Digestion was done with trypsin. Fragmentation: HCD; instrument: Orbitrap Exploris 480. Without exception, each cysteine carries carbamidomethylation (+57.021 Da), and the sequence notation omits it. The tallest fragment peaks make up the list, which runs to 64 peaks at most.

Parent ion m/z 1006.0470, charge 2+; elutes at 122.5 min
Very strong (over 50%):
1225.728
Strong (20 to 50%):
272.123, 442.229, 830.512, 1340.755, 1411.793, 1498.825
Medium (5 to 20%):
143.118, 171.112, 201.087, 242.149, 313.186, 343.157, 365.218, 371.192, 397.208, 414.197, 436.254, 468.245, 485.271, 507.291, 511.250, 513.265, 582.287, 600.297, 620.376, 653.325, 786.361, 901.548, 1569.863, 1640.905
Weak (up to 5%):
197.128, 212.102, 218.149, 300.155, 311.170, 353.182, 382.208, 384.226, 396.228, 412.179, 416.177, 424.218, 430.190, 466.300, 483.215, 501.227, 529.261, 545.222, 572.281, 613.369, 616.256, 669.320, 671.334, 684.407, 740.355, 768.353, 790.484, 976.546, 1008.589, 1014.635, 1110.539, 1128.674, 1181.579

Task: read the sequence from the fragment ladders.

The precursor at m/z 1006.0470 with charge 2+ has a neutral mass of 2010.079 Da.

y ions, from the C-terminus, starting at water plus a proton (19.018):
y2 218.149: +199.131 = a gap that could be A + K
y3 365.218: +147.069 = F
y4 436.254: +71.036 = A
y5 507.291: +71.037 = A
y6 620.376: +113.085 = L/I
y8 830.512: +210.136 = a gap that could be L/I + P
y9 901.548: +71.036 = A
y10 1014.635: +113.087 = L/I
y11 1128.674: +114.039 = N
y12 1225.728: +97.054 = P
y13 1340.755: +115.027 = D
y14 1411.793: +71.038 = A
y15 1498.825: +87.032 = S
y16 1569.863: +71.038 = A
y17 1640.905: +71.042 = A
From the last y ion up to MH+: 370.18 = a gap that this step does not resolve

b series, read from the N-terminus, starting from a proton (1.007):
b2 171.112: +170.105 = a gap that could be A + V, or G + L/I
b3 242.149: +71.037 = A
b4 371.192: +129.043 = E
b5 442.229: +71.037 = A
b6 513.265: +71.036 = A
b7 600.297: +87.032 = S
b8 671.334: +71.037 = A
b9 786.361: +115.027 = D
b(n) 1110.539: +324.178 = a gap that this step does not resolve
b(n) 1181.579: +71.040 = A

The steps fix <170.105>AEAASADPNLA<210.136>LAAF<199.131>, where a mass stands for residues that they leave open. I and L are not distinguished.

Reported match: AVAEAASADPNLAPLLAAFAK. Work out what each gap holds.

170.105 = AV (calculated 170.106)
210.136 = PL (calculated 210.137)
199.131 = AK (calculated 199.132)
Calculated mass 2010.079 Da; observed 2010.079 Da.

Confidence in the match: 99%
Peak annotations: 218.149 -> y2+, 365.218 -> y3+, 436.254 -> y4+, 507.291 -> y5+, 620.376 -> y6+, 830.512 -> y8+, 901.548 -> y9+, 1014.635 -> y10+, 1128.674 -> y11+, 1225.728 -> y12+, 613.369 -> y12++, 1340.755 -> y13+, 1411.793 -> y14+, 1498.825 -> y15+, 1569.863 -> y16+, 1640.905 -> y17+, 171.112 -> b2+, 242.149 -> b3+, 371.192 -> b4+, 442.229 -> b5+, 513.265 -> b6+, 600.297 -> b7+, 671.334 -> b8+, 786.361 -> b9+, 1110.539 -> b12+, 1181.579 -> b13+, 353.182 -> b4-H2O+, 424.218 -> b5-H2O+, 582.287 -> b7-H2O+, 653.325 -> b8-H2O+, 768.353 -> b9-H2O+, 143.118 -> a2+, 485.271 -> a6+, 201.087 -> int(AE), 212.102 -> int(PN), 272.123 -> int(AEA), 300.155 -> int(VAE), 466.300 -> int(PLLAA)